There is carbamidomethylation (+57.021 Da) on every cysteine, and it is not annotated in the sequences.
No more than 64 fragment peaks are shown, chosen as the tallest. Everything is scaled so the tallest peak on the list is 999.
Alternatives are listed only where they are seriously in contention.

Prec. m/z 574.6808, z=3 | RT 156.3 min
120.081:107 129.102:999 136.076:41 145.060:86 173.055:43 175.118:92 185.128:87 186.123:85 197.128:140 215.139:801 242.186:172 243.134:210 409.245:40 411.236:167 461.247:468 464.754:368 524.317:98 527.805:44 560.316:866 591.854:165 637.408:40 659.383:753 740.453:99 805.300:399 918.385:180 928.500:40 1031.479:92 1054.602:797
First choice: ELALLKPNALVVNTAR (confidence 0.90)
Mods: none
Formula: C77H136N22O22
Bonds covered: 7 of 15
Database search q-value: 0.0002
From protein: Glycerate dehydrogenase (hprA, Q88PT6)
Residues: 223-238
Order taken from the database: E1-L2, A3-L5, P7-L10, N13-A15
Matched peaks: 175.118 y1, 461.247 y4, 560.316 y5, 659.383 y6, 1054.602 y10, 527.805 y10²⁺, 591.854 y11²⁺, 740.453 y14²⁺, 243.134 b2, 409.245 b4-H2O, 215.139 a2, 185.128 internal LA, 242.186 internal LK, 411.236 internal KPNA

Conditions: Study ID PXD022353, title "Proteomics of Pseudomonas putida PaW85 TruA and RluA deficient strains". Sample origin: Pseudomonas putida KT2440. Experimental condition: strain: PaW85 (KT2440 isogenic); material: whole cells; genotype: rluA deletion; medium: M9 glucose + casamino acids; time: mid-log phase. Digested with trypsin. Instrument = LTQ Orbitrap XL.